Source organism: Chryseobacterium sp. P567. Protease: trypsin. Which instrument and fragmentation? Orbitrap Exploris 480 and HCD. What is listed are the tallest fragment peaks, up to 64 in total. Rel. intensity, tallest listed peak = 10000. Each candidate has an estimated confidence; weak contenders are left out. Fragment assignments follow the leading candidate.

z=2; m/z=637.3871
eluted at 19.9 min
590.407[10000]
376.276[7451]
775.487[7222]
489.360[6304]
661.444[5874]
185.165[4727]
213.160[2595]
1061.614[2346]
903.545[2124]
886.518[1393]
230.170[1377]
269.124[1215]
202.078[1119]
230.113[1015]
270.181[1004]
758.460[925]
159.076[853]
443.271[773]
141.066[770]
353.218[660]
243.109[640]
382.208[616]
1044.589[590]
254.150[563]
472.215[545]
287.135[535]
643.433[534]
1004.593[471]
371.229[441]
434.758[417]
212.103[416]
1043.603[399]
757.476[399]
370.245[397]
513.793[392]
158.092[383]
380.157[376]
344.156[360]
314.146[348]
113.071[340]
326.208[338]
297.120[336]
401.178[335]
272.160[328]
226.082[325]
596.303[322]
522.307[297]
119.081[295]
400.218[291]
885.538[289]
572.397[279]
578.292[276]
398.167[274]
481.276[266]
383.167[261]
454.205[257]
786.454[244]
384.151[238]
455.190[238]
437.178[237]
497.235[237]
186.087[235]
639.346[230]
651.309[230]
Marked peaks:
  141.066 internal GT-18
  158.092 internal NA-28
  159.076 internal GT
  185.165 a2
  186.087 internal NA
  212.103 internal TQ-18
  213.160 b2
  230.113 internal TQ
  230.170 tag ion
  243.109 internal QN
  254.150 internal LGT-18
  269.124 internal GTQ-18
  270.181 b3
  272.160 internal LGT
  287.135 internal GTQ
  314.146 internal QNA
  344.156 internal TQN
  353.218 b4-18
  371.229 b4
  376.276 y1
  400.218 internal LGTQ
  401.178 internal GTQN
  443.271 y6-18^2
  481.276 b5-18
  489.360 y2
  522.307 y8-18^2
  572.397 y3-18
  590.407 y3
  596.303 b6-17
  643.433 y4-18
  661.444 y4
  757.476 y5-18
  758.460 y5-17
  775.487 y5
  885.538 y6-18
  886.518 y6-17
  903.545 y6
  1004.593 y7
  1043.603 y8-18
  1044.589 y8-17
  1061.614 y8
Sequences that fit:
* VLGTQNATLK[TMT6plex] - 0.99
Mods: a TMT 6/10/11-plex tag on K10 | Molecular formula: C53[13C]4H101N14[15N]O17 | Mass error: -0.6 ppm | Explained intensity: 89% | Bond coverage: 8 of 9 | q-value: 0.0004 | Order taken from the database: V1-L2